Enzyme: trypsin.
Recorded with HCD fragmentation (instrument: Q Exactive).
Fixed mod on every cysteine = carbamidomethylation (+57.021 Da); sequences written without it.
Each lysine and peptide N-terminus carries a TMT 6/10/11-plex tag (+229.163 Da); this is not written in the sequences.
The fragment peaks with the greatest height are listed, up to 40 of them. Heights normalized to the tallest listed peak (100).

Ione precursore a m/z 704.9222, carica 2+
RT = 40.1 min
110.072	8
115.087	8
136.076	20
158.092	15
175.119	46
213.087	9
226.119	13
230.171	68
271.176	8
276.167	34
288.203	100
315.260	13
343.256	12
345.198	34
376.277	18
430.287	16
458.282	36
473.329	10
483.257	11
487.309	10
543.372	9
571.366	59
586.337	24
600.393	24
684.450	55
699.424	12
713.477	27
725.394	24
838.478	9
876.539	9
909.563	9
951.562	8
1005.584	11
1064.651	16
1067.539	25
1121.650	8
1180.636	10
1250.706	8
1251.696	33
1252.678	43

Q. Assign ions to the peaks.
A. 175.119 is y1+, 288.203 is y2+, 725.394 is y6+, 838.478 is y7+, 951.562 is y8+, 1064.651 is y9+, 345.198 is b1+, 458.282 is b2+, 571.366 is b3+, 684.450 is b4+, 909.563 is b6+, 1121.650 is b8+, 158.092 is y1-NH3+, 271.176 is y2-NH3+, 483.257 is y4-NH3+, 430.287 is a2+, 543.372 is a3+, 213.087 is int(PD), 226.119 is int(PQ), 230.171 is intact tag

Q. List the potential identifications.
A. DLLLPQPDLR, 99%

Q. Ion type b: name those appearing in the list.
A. b1, b2, b3, b4, b6 and b8.